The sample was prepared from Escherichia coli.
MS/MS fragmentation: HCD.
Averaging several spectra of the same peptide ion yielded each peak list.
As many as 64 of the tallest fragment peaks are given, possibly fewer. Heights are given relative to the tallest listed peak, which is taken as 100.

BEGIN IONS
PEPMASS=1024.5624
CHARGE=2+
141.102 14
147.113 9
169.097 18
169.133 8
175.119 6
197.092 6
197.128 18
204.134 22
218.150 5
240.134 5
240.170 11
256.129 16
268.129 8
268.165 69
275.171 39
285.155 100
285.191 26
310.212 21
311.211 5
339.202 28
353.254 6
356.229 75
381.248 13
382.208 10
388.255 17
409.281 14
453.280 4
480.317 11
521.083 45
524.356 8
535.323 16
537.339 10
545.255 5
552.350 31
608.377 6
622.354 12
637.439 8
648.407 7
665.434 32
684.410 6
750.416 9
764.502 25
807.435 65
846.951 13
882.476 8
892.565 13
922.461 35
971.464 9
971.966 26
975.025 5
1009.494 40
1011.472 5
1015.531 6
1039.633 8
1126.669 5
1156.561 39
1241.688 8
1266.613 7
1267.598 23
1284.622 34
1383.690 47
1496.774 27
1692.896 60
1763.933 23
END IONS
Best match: APVIVQFSN[Deamidated]GGASFIAGKGVK, 0.90
PTMs: deamidation on N9
Calculated mass: 2047.1102 Da
Cleavages seen: 6 of 20
Source protein: Fructose-bisphosphate aldolase class 2 (fbaA, P0AB71)
Position in protein: 55-75
Species: Escherichia coli
Order taken from the database: A1-P2, F7-V20
Peak assignments: y1 +K 147.113, b2 +AP 169.097, b3 +V 268.165, b4 +I 381.248, b5 +V 480.317, b6 +Q 608.377, y3-H2O 285.191, y18-NH3 1763.933, y18-NH3 2+ 882.476, a2 141.102, a3 240.170, a4 353.254